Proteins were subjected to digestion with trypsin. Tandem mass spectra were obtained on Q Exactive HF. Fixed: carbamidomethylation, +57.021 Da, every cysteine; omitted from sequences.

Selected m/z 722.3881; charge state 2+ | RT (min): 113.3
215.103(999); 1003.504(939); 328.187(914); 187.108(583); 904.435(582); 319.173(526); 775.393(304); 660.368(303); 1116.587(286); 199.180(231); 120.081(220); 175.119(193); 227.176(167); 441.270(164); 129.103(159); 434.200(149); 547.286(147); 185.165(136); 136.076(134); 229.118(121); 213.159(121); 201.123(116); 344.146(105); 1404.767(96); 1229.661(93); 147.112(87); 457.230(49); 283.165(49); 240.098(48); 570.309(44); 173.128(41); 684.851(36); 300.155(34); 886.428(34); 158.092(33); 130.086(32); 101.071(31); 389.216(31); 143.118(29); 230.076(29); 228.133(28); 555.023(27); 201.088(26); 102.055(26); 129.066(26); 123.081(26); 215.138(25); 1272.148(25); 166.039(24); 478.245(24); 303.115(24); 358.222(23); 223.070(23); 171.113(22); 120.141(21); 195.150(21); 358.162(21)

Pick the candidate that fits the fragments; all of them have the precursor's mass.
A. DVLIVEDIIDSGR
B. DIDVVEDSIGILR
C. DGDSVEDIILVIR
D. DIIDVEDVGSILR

A
Matching the b and y ions to the spectrum gives 13 for A, 3 for B, 1 for C and 3 for D.

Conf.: confident
Fragment matches: 215.103 -> b2 | 1003.504 -> y9 | 328.187 -> b3 | 187.108 -> a2 | 904.435 -> y8 | 319.173 -> y3 | 775.393 -> y7 | 660.368 -> y6 | 1116.587 -> y10 | 199.180 -> LI-CO internal | 175.119 -> y1 | 227.176 -> LI internal | 441.270 -> b4 | 434.200 -> y4 | 547.286 -> y5 | 185.165 -> VL-CO internal | 229.118 -> VE internal | 213.159 -> VL internal | 201.123 -> VE-CO internal | 344.146 -> VED internal | 1229.661 -> y11 | 457.230 -> IVED internal | 886.428 -> y8-H2O | 158.092 -> y1-NH3 | 102.055 -> immonium E | 358.162 -> EDI internal